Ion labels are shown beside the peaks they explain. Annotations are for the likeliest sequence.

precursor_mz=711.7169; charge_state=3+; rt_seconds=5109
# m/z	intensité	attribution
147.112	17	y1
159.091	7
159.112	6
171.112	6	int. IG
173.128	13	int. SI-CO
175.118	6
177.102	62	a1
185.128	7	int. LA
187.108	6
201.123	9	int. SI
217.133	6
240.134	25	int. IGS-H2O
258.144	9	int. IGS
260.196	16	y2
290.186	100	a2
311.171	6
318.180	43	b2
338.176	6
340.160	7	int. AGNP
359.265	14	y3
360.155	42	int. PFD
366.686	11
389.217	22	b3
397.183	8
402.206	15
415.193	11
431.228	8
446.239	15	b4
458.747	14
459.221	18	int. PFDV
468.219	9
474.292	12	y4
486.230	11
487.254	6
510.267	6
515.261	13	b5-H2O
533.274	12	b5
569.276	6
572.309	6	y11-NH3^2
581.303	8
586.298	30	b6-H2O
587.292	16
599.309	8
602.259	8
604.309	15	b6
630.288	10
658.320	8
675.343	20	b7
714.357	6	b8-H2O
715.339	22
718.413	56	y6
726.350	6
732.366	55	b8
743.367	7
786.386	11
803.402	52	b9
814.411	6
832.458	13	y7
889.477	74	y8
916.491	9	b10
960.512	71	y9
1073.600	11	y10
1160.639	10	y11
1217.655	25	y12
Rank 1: (+57.02)-FLAGSAAGAIGSIAGNPFDVLK, probability 65%
Precursor neutral mass: 2132.129 Da

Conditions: Source organism: Phaeodactylum tricornutum. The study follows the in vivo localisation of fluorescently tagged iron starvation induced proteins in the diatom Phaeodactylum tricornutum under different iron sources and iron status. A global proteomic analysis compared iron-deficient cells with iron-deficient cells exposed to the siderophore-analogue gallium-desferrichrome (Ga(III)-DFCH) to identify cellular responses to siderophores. Experimental condition: material: cells. For digestion, trypsin was used. Acquisition instrument: Q Exactive Plus.